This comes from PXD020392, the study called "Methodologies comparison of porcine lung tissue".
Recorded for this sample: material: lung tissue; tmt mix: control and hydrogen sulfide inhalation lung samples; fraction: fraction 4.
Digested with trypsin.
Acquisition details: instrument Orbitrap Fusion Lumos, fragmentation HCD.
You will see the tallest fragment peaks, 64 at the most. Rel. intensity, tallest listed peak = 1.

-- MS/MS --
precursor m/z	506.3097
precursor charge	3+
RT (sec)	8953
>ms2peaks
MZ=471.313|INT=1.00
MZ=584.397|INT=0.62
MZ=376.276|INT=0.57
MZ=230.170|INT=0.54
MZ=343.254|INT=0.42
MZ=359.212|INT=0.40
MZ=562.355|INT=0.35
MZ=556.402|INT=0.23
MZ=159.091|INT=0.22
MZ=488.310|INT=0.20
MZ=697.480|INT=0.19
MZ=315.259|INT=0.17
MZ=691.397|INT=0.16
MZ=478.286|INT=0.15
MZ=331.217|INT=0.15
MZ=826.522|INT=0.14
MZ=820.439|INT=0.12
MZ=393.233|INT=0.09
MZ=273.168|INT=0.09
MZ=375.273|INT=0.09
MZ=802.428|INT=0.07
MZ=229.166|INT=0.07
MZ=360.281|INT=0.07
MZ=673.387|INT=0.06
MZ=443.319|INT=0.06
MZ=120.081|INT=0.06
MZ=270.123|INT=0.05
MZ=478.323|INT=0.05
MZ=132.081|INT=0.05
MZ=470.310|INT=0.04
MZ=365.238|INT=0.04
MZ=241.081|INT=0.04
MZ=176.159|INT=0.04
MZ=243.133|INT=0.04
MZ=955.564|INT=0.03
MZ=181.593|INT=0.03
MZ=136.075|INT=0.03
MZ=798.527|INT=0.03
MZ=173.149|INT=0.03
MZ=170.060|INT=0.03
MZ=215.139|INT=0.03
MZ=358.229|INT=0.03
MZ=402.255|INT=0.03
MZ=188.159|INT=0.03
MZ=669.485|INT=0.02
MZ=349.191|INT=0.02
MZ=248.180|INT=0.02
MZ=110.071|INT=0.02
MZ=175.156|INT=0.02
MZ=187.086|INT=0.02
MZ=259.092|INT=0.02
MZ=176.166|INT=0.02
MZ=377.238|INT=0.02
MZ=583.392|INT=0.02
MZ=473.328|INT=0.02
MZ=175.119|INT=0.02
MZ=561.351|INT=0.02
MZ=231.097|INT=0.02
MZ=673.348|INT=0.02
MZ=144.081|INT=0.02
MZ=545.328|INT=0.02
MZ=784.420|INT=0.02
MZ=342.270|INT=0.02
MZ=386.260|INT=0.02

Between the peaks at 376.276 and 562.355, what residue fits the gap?
With a residue mass of 186.079, tryptophan (W) matches the gap of 186.079.

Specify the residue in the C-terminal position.
Lysine, written K.

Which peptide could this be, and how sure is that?
* (tmt)-IQILEEWK(tmt) | 0.99

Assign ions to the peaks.
159.091 is immonium W, 215.139 is internal-LE-CO, 230.170 is whole tag, 231.097 is internal-EE-CO, 241.081 is internal-EE-H2O, 243.133 is internal-LE, 259.092 is internal-EE, 273.168 is y2-NH3²⁺, 315.259 is a1, 343.254 is b1, 376.276 is y1, 443.319 is a2, 471.313 is b2, 545.328 is y2-NH3, 556.402 is a3, 562.355 is y2, 584.397 is b3, 669.485 is a4, 673.387 is y3-H2O, 691.397 is y3, 697.480 is b4, 798.527 is a5, 802.428 is y4-H2O, 820.439 is y4, 826.522 is b5, 955.564 is b6

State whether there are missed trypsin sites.
Missed cleavages: none.

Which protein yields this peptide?
NAD(P)H dehydrogenase [quinone] 1 (NQO1, A0A8D1K4J0), residues 205 to 212; the same sequence is also encoded elsewhere (other genes: 4).

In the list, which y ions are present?
y1, y2, y3 and y4.